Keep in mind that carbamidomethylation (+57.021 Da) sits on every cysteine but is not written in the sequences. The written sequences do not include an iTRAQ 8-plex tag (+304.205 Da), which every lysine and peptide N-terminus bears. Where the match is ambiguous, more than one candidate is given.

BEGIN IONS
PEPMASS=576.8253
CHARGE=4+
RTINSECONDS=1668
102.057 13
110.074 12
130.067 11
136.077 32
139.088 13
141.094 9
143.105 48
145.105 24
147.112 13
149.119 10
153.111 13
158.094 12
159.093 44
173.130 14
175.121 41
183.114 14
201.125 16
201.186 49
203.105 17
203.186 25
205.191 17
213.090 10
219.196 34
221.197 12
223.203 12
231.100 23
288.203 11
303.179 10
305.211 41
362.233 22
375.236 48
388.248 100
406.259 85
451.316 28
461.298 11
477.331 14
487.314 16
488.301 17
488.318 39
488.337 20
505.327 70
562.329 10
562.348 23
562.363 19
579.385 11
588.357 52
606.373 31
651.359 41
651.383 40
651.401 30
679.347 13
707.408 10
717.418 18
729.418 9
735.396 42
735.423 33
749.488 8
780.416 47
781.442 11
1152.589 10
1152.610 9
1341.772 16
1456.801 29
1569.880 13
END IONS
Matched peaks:
mz,ion
136.077,Imm-Y
158.094,y1-NH3
173.130,VT-CO internal
175.121,y1
183.114,VT-H2O internal
201.125,VT internal
288.203,y2
305.211,whole tag
375.236,y3
406.259,b1
477.331,a2
487.314,b2-H2O
488.318,y4
505.327,b2
562.348,EK internal
588.357,b3-H2O
606.373,b3
651.383,y5
717.418,b4-H2O
735.423,b4
780.416,y6
1341.772,y8
1456.801,y9
1569.880,y10
Best hit: TVTEIDEKEYISLR - confident, 99%
PTMs: only the fixed ones; Formula: C88[13C]14H170N24[15N]2O33; Calculated monoisotopic mass: 2303.2834 Da; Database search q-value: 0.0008; Precursor neutral mass: 2303.272 Da

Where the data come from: Sample from Felis catus. Recorded for this sample: time: 7 days post-infection. Cleavage enzyme: trypsin. Instrument | TripleTOF 5600.